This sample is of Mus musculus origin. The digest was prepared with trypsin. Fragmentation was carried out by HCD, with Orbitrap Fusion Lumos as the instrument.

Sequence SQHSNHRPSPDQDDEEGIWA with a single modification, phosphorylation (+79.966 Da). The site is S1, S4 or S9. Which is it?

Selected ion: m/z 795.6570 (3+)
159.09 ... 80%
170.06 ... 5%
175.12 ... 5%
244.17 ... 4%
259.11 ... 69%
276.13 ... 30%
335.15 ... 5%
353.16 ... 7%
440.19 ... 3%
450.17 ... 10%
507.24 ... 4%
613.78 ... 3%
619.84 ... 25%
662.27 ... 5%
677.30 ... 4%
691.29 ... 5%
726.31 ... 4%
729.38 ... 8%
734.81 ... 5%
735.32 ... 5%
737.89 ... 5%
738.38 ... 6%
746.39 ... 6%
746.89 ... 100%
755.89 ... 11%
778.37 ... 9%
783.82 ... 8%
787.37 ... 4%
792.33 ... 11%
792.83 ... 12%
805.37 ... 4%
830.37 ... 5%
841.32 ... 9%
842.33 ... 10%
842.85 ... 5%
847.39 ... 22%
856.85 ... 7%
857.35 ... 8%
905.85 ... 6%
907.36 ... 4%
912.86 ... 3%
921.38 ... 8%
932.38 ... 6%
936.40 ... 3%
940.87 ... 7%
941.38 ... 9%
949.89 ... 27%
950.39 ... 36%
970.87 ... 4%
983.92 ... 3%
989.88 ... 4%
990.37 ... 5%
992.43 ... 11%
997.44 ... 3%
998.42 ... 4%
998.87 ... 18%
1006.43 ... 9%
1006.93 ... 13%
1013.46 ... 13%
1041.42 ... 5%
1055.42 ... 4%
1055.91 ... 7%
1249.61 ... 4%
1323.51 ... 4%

The ions b4 at 440.19, b6 at 691.29 and b7 at 847.39 fit S9 and not S4. b3 at 353.16, b6 at 691.29 and b7 at 847.39 can be explained by S9 but not by S1. Position of the modification: S9. Written out: SQHSNHRPS[Phospho]PDQDDEEGIWA.

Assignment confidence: 0.99
Ions assigned:
W immonium	159.09
b17-H3PO4²⁺+i	950.39
y2	276.13
b17-H3PO4²⁺	949.89
b7	847.39
b17²⁺	998.87
b18-H3PO4²⁺+i	1006.93
b9-H3PO4	1013.46
b14-H3PO4²⁺+i	792.83
b14-H3PO4²⁺	792.33
b14²⁺	841.32
b18-H3PO4²⁺	1006.43
b13²⁺	783.82
b15-H3PO4²⁺+i	857.35
b16-H3PO4²⁺	921.38
b3	353.16
b15-H3PO4²⁺	856.85
b18²⁺+i	1055.91
b15²⁺	905.85
b11²⁺	662.27
b6	691.29
b3-H2O	335.15
b13-H3PO4²⁺+i	735.32
b13-H3PO4²⁺	734.81
b17-NH3²⁺	990.37
b7-NH3	830.37
b9-H3PO4²⁺	507.24
y15-H2O²⁺	907.36
b17-H2O²⁺	989.88
b12²⁺	726.31
b18²⁺	1055.42
b11	1323.51
b12-H3PO4²⁺	677.30
b4	440.19